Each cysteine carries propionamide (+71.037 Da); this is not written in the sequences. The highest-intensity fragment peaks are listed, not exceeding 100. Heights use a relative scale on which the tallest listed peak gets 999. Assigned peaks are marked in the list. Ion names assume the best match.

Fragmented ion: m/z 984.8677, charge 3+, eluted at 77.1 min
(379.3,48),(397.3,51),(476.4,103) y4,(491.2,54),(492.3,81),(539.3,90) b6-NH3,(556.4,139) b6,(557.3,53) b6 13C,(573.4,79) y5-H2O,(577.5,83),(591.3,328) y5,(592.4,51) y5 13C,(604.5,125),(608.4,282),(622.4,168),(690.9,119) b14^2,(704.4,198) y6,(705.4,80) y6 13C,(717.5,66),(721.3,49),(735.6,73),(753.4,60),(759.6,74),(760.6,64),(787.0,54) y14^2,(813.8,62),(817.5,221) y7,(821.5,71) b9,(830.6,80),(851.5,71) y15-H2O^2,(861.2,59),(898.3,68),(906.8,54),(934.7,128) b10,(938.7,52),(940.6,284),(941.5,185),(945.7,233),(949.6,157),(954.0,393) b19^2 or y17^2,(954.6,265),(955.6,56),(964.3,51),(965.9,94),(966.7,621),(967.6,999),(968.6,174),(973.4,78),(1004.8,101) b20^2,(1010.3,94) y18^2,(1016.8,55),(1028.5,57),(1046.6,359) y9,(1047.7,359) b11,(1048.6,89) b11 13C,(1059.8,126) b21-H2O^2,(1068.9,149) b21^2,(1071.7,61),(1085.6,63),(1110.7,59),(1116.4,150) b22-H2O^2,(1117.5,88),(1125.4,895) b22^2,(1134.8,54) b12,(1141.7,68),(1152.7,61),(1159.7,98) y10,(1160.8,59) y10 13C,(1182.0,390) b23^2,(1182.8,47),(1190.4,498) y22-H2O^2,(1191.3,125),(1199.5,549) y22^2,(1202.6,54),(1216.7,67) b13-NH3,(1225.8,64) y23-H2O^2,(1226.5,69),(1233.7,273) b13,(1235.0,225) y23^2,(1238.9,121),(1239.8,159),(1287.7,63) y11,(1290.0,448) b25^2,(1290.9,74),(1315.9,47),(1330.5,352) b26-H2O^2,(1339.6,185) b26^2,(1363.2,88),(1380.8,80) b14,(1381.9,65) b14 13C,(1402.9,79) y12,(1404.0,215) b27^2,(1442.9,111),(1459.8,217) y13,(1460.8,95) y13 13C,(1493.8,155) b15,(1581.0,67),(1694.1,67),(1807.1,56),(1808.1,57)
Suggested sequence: LGANEAPPAIISVFLGDQLTQILDTVEK
Probability: 0.99
Modifications: none | Elemental formula: C133H218N32O43 | Error: -1.4 ppm | Intensity explained: 57% | Observed mass: 2951.581 Da | Order not shown by the fragments: L1-E5, P7-A9

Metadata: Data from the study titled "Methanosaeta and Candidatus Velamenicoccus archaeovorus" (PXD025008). Sample conditions: run type: fraction series; organism: Methanosaeta and Candidatus Velamenicoccus archaeovorus (enrichment culture); material: cells; medium: methanogenic medium with limonene as carbon source; extract: 10 000 S pellet (10kS cells); fraction: gel slice 04. Protease for the digest: trypsin. Mass spectrometer LTQ Orbitrap Velos, fragmentation CID. MS2 resolution: low (0.5 m/z tolerance).